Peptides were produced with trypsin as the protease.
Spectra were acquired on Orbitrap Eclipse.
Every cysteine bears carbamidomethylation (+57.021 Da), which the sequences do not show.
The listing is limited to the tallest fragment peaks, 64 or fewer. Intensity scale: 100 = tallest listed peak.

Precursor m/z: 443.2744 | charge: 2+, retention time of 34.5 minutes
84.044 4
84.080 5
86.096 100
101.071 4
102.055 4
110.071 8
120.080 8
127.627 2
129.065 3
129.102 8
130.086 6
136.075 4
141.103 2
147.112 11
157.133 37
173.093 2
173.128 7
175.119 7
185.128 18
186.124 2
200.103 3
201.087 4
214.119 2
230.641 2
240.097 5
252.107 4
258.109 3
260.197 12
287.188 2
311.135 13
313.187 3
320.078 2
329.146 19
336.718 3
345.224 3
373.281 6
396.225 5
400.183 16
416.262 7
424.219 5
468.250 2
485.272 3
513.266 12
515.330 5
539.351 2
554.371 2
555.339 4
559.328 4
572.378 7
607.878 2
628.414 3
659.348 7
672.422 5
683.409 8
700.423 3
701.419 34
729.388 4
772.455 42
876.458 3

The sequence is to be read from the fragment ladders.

With m/z 443.2744 and charge 2+, the precursor has a neutral mass of 884.534 Da.

Here is the y series, read from the C-terminus and starting from water plus a proton (19.018):
y1 147.112: +128.094 = K
y2 260.197: +113.085 = L/I
y3 373.281: +113.084 = L/I
y5 572.378: +199.097 = maybe A + Q; order not shown
y6 701.419: +129.041 = E
y7 772.455: +71.036 = A
Whole peptide (MH+) minus the last y ion: 113.09 = L/I

Take a proton (1.007) as the start and read the b series from the N-terminus:
b2 185.128: +184.121 = maybe A + L/I; order not shown
b? 513.266: +328.138 = a stretch that the mass alone does not identify
From the end of the b ladder to the whole peptide (MH+, less water): 354.26 = a stretch that the mass alone does not identify

These steps get as far as LAE(199.097 Da)LLK, leaving the gaps open. Leu and Ile weigh the same, so both are written L.

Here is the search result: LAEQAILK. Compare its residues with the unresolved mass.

Gap 199.097 -> QA (199.096)
Whole peptide: calculated 884.533 Da, measured 884.534.

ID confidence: 0.99
Peak labels: 84.04 is immonium E-H2O, 84.08 is immonium K-NH3, 86.10 is immonium L/I, 101.07 is immonium Q, 102.06 is immonium E, 129.10 is y1-H2O, 130.09 is y1-NH3, 147.11 is y1, 157.13 is a2, 173.09 is internal AE-CO, 185.13 is b2, 200.10 is internal QA, 201.09 is internal AE, 240.10 is internal EQ-H2O, 258.11 is internal EQ, 260.20 is y2, 311.14 is internal AEQ-H2O, 313.19 is internal QAI, 329.15 is internal AEQ, 373.28 is y3, 400.18 is internal AEQA, 424.22 is b4-H2O, 485.27 is a5, 513.27 is b5, 572.38 is y5, 683.41 is y6-H2O, 701.42 is y6, 772.46 is y7